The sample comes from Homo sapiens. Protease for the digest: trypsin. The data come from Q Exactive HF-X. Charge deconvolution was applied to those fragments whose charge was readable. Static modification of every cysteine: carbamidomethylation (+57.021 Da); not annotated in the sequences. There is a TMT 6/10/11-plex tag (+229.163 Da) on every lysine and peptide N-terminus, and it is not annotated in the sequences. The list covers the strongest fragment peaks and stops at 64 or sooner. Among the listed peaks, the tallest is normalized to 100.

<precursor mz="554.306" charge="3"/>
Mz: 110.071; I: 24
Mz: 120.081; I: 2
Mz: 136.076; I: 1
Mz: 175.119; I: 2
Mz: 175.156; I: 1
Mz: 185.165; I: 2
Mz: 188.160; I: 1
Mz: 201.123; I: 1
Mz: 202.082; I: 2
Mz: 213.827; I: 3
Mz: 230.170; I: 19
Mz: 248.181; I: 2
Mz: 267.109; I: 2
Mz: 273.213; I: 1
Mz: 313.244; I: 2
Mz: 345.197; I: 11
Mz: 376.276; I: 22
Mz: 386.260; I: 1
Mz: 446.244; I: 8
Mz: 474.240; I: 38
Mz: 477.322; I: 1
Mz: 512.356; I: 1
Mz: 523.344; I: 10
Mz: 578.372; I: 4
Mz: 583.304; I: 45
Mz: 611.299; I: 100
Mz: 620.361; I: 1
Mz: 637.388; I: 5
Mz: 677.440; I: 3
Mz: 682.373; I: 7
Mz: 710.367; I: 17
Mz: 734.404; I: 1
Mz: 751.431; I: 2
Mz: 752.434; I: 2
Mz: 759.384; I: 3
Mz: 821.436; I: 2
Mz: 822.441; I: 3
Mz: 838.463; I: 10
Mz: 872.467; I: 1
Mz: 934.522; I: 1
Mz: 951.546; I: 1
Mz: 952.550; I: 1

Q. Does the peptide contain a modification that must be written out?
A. No modification to report.

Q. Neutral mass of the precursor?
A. Neutral mass: 1659.896 Da; formula: (m/z − 1.00728) × 3.

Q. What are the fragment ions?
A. 376.276 y1; 523.344 y2; 637.388 y3; 751.431 y4; 838.463 y5; 951.546 y6; 345.197 b1; 474.240 b2; 611.299 b3; 710.367 b4; 620.361 y3-NH3; 734.404 y4-NH3; 821.436 y5-NH3; 934.522 y6-NH3; 446.244 a2; 583.304 a3; 682.373 a4; 201.123 internal IS; 202.082 internal SN; 267.109 internal EH; 110.071 imm. H; 120.081 imm. F; 230.170 whole tag

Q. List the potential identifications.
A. DEHVISNNFK
Confidence in the match: 0.99
Also possible: none close